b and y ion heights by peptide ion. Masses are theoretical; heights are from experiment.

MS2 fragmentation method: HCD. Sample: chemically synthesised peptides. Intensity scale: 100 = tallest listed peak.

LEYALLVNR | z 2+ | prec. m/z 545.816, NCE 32
m/z: 977.541, i: 16, ann: y8;
m/z: 848.499, i: 100, ann: y7;
m/z: 685.436, i: 46, ann: y6;
m/z: 614.398, i: 45, ann: y5;
m/z: 590.318, i: 2, ann: b5;
m/z: 501.314, i: 35, ann: y4;
m/z: 477.234, i: 5, ann: b4;
m/z: 406.197, i: 10, ann: b3;
m/z: 388.230, i: 22, ann: y3;
m/z: 307.703, i: 2, ann: y5++;
m/z: 289.162, i: 6, ann: y2;
m/z: 243.134, i: 47, ann: b2;
m/z: 175.119, i: 7, ann: y1

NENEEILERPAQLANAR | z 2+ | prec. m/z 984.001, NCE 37
m/z: 1792.882, i: 5, ann: b16;
m/z: 1423.681, i: 5, ann: b12;
m/z: 1127.533, i: 12, ann: b9;
m/z: 926.979, i: 4, ann: y16++;
m/z: 862.458, i: 30, ann: y15++;
m/z: 840.469, i: 100, ann: y8;
m/z: 805.436, i: 7, ann: y14++;
m/z: 743.416, i: 5, ann: y7;
m/z: 740.915, i: 22, ann: y13++;
m/z: 729.305, i: 8, ann: b6;
m/z: 676.394, i: 26, ann: y12++;
m/z: 672.379, i: 8, ann: y6;
m/z: 619.852, i: 6, ann: y11++;
m/z: 616.221, i: 22, ann: b5;
m/z: 563.310, i: 4, ann: y10++;
m/z: 544.320, i: 9, ann: y5;
m/z: 498.789, i: 45, ann: y9++;
m/z: 487.178, i: 26, ann: b4;
m/z: 431.236, i: 13, ann: y4;
m/z: 360.199, i: 8, ann: y3;
m/z: 358.136, i: 19, ann: b3;
m/z: 244.093, i: 79, ann: b2;
m/z: 175.119, i: 59, ann: y1

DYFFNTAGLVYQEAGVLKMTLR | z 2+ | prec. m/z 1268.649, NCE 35
m/z: 1245.698, i: 13, ann: y11;
m/z: 1117.640, i: 16, ann: y10;
m/z: 988.597, i: 25, ann: y9;
m/z: 917.560, i: 19, ann: y8;
m/z: 761.470, i: 19, ann: y6;
m/z: 648.386, i: 16, ann: y5;
m/z: 520.291, i: 12, ann: y4;
m/z: 426.166, i: 51, ann: b3;
m/z: 389.251, i: 17, ann: y3;
m/z: 288.203, i: 13, ann: y2;
m/z: 279.098, i: 100, ann: b2;
m/z: 175.119, i: 53, ann: y1

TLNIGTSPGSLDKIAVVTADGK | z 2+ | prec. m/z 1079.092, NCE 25
m/z: 1715.917, i: 31, ann: y18;
m/z: 1666.937, i: 17, ann: b17;
m/z: 1658.896, i: 13, ann: y17;
m/z: 1567.869, i: 19, ann: b16;
m/z: 1557.848, i: 25, ann: y16;
m/z: 1470.816, i: 100, ann: y15;
m/z: 1468.801, i: 9, ann: b15;
m/z: 1397.763, i: 11, ann: b14;
m/z: 1156.584, i: 11, ann: b12;
m/z: 1116.626, i: 13, ann: y11;
m/z: 1001.599, i: 18, ann: y10;
m/z: 972.026, i: 64, ann: y20++;
m/z: 915.004, i: 32, ann: y19++;
m/z: 858.462, i: 29, ann: y18++;
m/z: 829.952, i: 12, ann: y17++;
m/z: 779.428, i: 16, ann: y16++;
m/z: 760.420, i: 32, ann: y8;
m/z: 735.912, i: 16, ann: y15++;
m/z: 689.383, i: 25, ann: y7;
m/z: 687.385, i: 16, ann: y14++;
m/z: 687.367, i: 16, ann: b7;
m/z: 600.335, i: 11, ann: b6;
m/z: 590.314, i: 47, ann: y6;
m/z: 499.287, i: 7, ann: b5;
m/z: 491.246, i: 68, ann: y5;
m/z: 442.266, i: 19, ann: b4;
m/z: 390.198, i: 18, ann: y4;
m/z: 329.182, i: 72, ann: b3;
m/z: 319.161, i: 28, ann: y3;
m/z: 215.139, i: 18, ann: b2;
m/z: 204.134, i: 39, ann: y2

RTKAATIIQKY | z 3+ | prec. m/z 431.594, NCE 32
m/z: 983.600, i: 15, ann: b9;
m/z: 855.541, i: 29, ann: b8;
m/z: 765.451, i: 9, ann: y6;
m/z: 742.457, i: 55, ann: b7;
m/z: 664.403, i: 21, ann: y5;
m/z: 629.373, i: 41, ann: b6;
m/z: 556.351, i: 8, ann: b10++;
m/z: 551.319, i: 60, ann: y4;
m/z: 528.325, i: 46, ann: b5;
m/z: 492.303, i: 8, ann: b9++;
m/z: 457.288, i: 41, ann: b4;
m/z: 438.235, i: 27, ann: y3;
m/z: 428.274, i: 12, ann: b8++;
m/z: 386.251, i: 36, ann: b3;
m/z: 371.732, i: 43, ann: b7++;
m/z: 315.190, i: 12, ann: b6++;
m/z: 310.176, i: 100, ann: y2;
m/z: 276.163, i: 4, ann: y4++;
m/z: 264.666, i: 25, ann: b5++;
m/z: 258.156, i: 8, ann: b2;
m/z: 229.148, i: 21, ann: b4++;
m/z: 182.081, i: 85, ann: y1

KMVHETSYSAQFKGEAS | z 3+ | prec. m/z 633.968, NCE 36
m/z: 1134.525, i: 9, ann: b10;
m/z: 1063.488, i: 8, ann: b9;
m/z: 976.456, i: 21, ann: b8;
m/z: 924.442, i: 24, ann: y9;
m/z: 862.409, i: 16, ann: b15++;
m/z: 837.410, i: 27, ann: y8;
m/z: 813.392, i: 38, ann: b7;
m/z: 766.373, i: 23, ann: y7;
m/z: 726.360, i: 16, ann: b6;
m/z: 705.330, i: 6, ann: b12++;
m/z: 638.314, i: 67, ann: y6;
m/z: 631.795, i: 16, ann: b11++;
m/z: 625.313, i: 30, ann: b5;
m/z: 567.766, i: 13, ann: b10++;
m/z: 532.247, i: 24, ann: b9++;
m/z: 496.270, i: 33, ann: b4;
m/z: 491.246, i: 47, ann: y5;
m/z: 488.731, i: 16, ann: b8++;
m/z: 407.200, i: 25, ann: b7++;
m/z: 383.690, i: 5, ann: y7++;
m/z: 363.684, i: 21, ann: b6++;
m/z: 359.211, i: 15, ann: b3;
m/z: 313.160, i: 9, ann: b5++;
m/z: 260.143, i: 6, ann: b2;
m/z: 248.639, i: 7, ann: b4++;
m/z: 177.087, i: 42, ann: y2;
m/z: 106.050, i: 100, ann: y1

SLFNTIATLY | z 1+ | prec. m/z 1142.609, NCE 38
m/z: 676.366, i: 5, ann: b6;
m/z: 563.282, i: 47, ann: b5;
m/z: 462.235, i: 18, ann: b4;
m/z: 348.192, i: 60, ann: b3;
m/z: 295.165, i: 10, ann: y2;
m/z: 201.123, i: 100, ann: b2;
m/z: 182.081, i: 4, ann: y1

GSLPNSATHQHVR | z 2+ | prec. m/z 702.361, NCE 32
m/z: 1146.576, i: 34, ann: y10;
m/z: 1049.524, i: 9, ann: y9;
m/z: 935.481, i: 16, ann: y8;
m/z: 848.449, i: 10, ann: y7;
m/z: 777.411, i: 14, ann: y6;
m/z: 676.364, i: 11, ann: y5;
m/z: 630.334, i: 11, ann: y11++;
m/z: 573.792, i: 100, ann: y10++;
m/z: 539.305, i: 7, ann: y4;
m/z: 525.265, i: 13, ann: y9++;
m/z: 468.244, i: 6, ann: y8++;
m/z: 411.246, i: 7, ann: y3;
m/z: 274.187, i: 3, ann: y2;
m/z: 175.119, i: 7, ann: y1